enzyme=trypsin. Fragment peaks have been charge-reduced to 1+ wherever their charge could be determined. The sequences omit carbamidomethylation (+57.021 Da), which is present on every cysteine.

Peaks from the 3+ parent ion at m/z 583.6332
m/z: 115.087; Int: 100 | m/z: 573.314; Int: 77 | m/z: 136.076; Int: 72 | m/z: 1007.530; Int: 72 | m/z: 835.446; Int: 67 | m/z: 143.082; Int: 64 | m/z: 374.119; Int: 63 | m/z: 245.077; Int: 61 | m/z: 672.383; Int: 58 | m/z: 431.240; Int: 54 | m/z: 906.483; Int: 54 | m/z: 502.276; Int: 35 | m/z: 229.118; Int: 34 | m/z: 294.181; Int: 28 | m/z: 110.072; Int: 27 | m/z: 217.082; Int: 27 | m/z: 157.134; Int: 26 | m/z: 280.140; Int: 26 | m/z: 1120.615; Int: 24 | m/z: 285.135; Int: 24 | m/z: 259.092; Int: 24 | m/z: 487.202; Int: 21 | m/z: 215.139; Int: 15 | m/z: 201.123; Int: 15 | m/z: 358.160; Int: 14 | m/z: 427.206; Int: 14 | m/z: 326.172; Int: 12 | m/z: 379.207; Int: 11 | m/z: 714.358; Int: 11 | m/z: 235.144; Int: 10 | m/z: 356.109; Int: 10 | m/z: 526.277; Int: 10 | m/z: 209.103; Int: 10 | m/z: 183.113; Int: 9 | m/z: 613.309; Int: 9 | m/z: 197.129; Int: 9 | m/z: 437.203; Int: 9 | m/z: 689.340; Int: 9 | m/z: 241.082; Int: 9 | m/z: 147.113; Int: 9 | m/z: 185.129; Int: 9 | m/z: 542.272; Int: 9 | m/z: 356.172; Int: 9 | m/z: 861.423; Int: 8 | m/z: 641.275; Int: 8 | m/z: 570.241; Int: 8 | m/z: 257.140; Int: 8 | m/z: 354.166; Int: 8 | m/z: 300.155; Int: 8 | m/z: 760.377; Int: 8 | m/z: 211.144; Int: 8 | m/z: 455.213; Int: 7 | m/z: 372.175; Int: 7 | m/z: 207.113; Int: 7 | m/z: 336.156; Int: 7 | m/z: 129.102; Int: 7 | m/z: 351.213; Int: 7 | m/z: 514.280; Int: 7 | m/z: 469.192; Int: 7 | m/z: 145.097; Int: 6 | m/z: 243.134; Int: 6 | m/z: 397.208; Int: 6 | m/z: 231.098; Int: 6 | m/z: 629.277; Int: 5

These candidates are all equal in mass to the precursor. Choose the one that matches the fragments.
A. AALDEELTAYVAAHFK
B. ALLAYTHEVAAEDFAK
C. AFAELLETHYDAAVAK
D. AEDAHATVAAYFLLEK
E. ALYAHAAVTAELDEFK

Choose A, AALDEELTAYVAAHFK. b and y ions matched in the spectrum: 12 for A, 3 for B, 1 for C, 1 for D and 5 for E.

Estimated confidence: near certain
Assignments:
imm(H) 110.072
a2 115.087
y1-18 129.102
imm(Y) 136.076
b2 143.082
y1 147.113
internal-AL-28 157.134
internal-AL 185.129
internal-LT-18 197.129
internal-LD-28 201.123
internal-AH 209.103
internal-LT 215.139
internal-DE-28 217.082
internal-LD 229.118
internal-EE-28 231.098
internal-EE-18 241.082
internal-EL 243.134
internal-DE 245.077
internal-HF-28 257.140
internal-EE 259.092
internal-AAH 280.140
internal-HF 285.135
y2 294.181
internal-ALD 300.155
internal-TAY 336.156
internal-EEL-18 354.166
internal-DEE-18 356.109
internal-AHF 356.172
internal-LDE 358.160
internal-EEL 372.175
internal-DEE 374.119
internal-VAAH 379.207
internal-AAHF 427.206
y3 431.240
internal-LDEE 487.202
y4 502.276
y5 573.314
b6 629.277
y6 672.383
y7 835.446
y8 906.483
y9 1007.530
y10 1120.615